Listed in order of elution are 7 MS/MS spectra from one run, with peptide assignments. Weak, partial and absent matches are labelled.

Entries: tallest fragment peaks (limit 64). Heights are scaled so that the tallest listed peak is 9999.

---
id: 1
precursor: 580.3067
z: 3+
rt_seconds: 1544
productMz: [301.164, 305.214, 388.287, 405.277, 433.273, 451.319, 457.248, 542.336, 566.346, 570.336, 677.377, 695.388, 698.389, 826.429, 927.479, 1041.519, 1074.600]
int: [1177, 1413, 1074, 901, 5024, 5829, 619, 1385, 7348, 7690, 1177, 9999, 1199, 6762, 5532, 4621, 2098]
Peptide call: (+304.21)-QHQNTMEDK(+304.21) (99%)
PTMs: a TMTpro tag on the N-terminus and a TMTpro tag on K9 | Order not shown by the fragments: none
Assigned peaks:
* 305.214 = tag ion
* 405.277 = a1
* 433.273 = b1
* 451.319 = y1
* 457.248 = b5 2+
* 542.336 = a2
* 566.346 = y2
* 570.336 = b2
* 677.377 = y3-H2O
* 695.388 = y3
* 698.389 = b3
* 826.429 = y4
* 927.479 = y5
* 1041.519 = y6

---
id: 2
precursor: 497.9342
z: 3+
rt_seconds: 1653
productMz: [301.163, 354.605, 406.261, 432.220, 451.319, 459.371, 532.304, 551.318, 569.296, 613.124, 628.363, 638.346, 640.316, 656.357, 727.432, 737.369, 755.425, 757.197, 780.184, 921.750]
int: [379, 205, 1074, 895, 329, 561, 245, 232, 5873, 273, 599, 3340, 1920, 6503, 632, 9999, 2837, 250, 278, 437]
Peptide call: (+304.21)-TYSVPAHQER (99%)
PTMs: a TMTpro tag on the N-terminus | Order not shown by the fragments: Y2-S3, A6-H7, Q8-R10
Assigned peaks:
* 406.261 = b1
* 432.220 = y3
* 551.318 = b2-H2O
* 628.363 = a3
* 638.346 = b3-H2O
* 640.316 = y5
* 656.357 = b3
* 727.432 = a4
* 737.369 = y6
* 755.425 = b4

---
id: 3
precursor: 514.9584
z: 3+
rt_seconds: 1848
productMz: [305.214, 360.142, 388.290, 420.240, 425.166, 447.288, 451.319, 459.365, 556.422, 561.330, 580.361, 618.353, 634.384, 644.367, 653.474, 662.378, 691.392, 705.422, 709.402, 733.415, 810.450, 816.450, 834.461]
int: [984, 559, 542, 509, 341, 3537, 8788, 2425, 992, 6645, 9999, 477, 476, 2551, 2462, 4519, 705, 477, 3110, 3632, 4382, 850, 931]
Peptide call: (+304.21)-AANTATEEK(+304.21) (99%)
PTMs: a TMTpro tag on the N-terminus and a TMTpro tag on K9 | Order not shown by the fragments: A1-A2
Assigned peaks:
* 305.214 = tag ion
* 360.142 = internal TEE
* 447.288 = b2
* 451.319 = y1
* 561.330 = b3
* 580.361 = y2
* 634.384 = a4
* 644.367 = b4-H2O
* 662.378 = b4
* 691.392 = y3-H2O
* 705.422 = a5
* 709.402 = y3
* 733.415 = b5
* 810.450 = y4
* 816.450 = b6-H2O
* 834.461 = b6

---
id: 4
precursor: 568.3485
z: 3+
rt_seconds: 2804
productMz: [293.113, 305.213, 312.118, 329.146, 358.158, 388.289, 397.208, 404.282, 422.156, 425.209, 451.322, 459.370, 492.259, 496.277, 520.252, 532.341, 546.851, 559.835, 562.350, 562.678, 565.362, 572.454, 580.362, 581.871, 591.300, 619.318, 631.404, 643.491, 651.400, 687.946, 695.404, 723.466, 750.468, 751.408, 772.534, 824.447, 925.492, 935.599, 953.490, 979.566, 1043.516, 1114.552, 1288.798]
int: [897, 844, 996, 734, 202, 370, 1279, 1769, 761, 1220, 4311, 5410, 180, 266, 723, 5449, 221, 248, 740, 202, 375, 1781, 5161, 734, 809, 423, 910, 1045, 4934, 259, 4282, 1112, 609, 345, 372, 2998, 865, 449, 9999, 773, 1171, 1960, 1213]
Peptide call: not identified

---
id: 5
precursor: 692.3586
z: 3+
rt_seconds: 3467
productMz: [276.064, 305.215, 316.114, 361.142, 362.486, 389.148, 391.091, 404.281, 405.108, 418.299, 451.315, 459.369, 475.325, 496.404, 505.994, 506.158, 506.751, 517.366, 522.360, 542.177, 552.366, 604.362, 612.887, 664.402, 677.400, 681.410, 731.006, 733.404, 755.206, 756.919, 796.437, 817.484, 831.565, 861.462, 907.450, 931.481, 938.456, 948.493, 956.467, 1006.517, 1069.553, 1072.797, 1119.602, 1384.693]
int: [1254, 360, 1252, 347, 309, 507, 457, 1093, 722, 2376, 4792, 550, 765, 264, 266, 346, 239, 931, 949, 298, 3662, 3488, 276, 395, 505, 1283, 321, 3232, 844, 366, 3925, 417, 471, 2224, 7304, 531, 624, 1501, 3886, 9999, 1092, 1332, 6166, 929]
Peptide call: (+304.21)-VLC(+57.02)DDVIC(+57.02)DETK(+304.21) (99%)
PTMs: a TMTpro tag on the N-terminus, carbamidomethylation on C3, carbamidomethylation on C8 and a TMTpro tag on K12 | Order not shown by the fragments: none
Assigned peaks:
* 276.064 = internal C(+57.02)D
* 305.215 = tag ion
* 389.148 = internal LC(+57.02)D
* 391.091 = internal C(+57.02)DD
* 404.281 = b1
* 405.108 = internal C(+57.02)DE
* 451.315 = y1
* 506.158 = internal C(+57.02)DET
* 517.366 = b2
* 552.366 = y2
* 677.400 = b3
* 681.410 = y3
* 796.437 = y4
* 907.450 = b5
* 938.456 = y5-H2O
* 956.467 = y5
* 1006.517 = b6
* 1069.553 = y6
* 1119.602 = b7

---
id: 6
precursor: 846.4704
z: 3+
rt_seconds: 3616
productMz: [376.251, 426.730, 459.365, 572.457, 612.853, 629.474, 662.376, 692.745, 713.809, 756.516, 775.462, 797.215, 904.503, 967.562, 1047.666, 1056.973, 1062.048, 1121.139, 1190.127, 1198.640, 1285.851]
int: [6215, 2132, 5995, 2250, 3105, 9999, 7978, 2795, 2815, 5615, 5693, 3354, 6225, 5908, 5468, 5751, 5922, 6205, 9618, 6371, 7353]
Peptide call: unassigned

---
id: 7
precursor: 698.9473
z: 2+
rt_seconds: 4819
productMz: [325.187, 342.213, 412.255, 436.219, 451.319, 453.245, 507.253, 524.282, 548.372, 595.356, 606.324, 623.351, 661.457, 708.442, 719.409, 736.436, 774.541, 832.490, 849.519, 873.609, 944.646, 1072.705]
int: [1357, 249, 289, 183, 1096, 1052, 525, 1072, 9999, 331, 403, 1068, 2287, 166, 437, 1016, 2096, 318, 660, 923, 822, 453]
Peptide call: (+304.21)-FGNILPK(+304.21) (95%)
PTMs: a TMTpro tag on the N-terminus and a TMTpro tag on K7 | Order not shown by the fragments: F1-N3
Assigned peaks:
* 451.319 = y1
* 548.372 = y2
* 595.356 = a3
* 606.324 = b3-NH3
* 623.351 = b3
* 661.457 = y3
* 708.442 = a4
* 719.409 = b4-NH3
* 736.436 = b4
* 774.541 = y4
* 832.490 = b5-NH3
* 849.519 = b5

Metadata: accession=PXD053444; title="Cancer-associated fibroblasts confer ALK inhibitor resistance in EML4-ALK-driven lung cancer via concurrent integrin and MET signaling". Source organism: Homo sapiens. The sample: run type: fraction series; extract: whole proteome (no phospho-enrichment); tmt channels: vehicle (DMSO) or ALK inhibitor (AL1), monoculture or coculture with fibroblasts, 4 replicates each; fraction: 09. Digestion: trypsin. Instrument for these spectra: Q Exactive.